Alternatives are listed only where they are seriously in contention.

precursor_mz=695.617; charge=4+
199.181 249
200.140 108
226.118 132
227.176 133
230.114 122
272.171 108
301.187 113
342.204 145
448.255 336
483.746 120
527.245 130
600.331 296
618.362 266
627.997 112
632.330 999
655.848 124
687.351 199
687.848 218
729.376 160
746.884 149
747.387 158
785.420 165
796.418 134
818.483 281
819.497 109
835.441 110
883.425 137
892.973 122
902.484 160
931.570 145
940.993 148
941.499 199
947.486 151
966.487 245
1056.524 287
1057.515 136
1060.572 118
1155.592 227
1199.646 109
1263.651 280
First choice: LLDFGSLSNLQVTQPTVGM(ox)NFKTPR
Estimated confidence: strong, 90%
Modifications: oxidation on M19
Calculated monoisotopic mass: 2778.4375 Da
Bonds covered: 9 of 24
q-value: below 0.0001
Protein's organism: Mus musculus
Observed mass: 2778.439 Da
Residues the ladder does not order: F4-N9, T13-Q14, P15-V17, G18-T23, P24-R25
Fragment assignments: [(199.18, "a2"), (226.12, "QP internal"), (227.18, "b2"), (230.11, "TQ internal"), (272.17, "y2"), (342.20, "b3"), (483.75, "y8^2+"), (600.33, "y11-CH4SO^2+"), (632.33, "y11^2+"), (687.35, "y12-H2O^2+"), (687.85, "y12-NH3^2+"), (746.88, "y13^2+"), (747.39, "y13^2+ isotope"), (796.42, "y14^2+"), (902.48, "y8-CH4SO"), (947.49, "b9"), (966.49, "y8"), (1060.57, "b10"), (1263.65, "y11")]
Likely co-fragmented peptide: KLPSDVTEGEVISLGLPFGK, charge 3, m/z 696.05; its peaks: y4 448.26, y6 618.36, y8 818.48, b10 1056.52, b11 1155.59

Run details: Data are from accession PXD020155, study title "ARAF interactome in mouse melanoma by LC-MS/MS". The sample is from Mus musculus. Experimental condition: strain: NRAS-mutated mouse melanoma cells; material: cultured melanoma cells; medium: HAM F-12 with 10% fetal bovine serum; extract: anti-ARAF immunoprecipitation, on-bead tryptic digest. The proteins underwent trypsin digestion. Instrument: Q Exactive HF-X, HCD.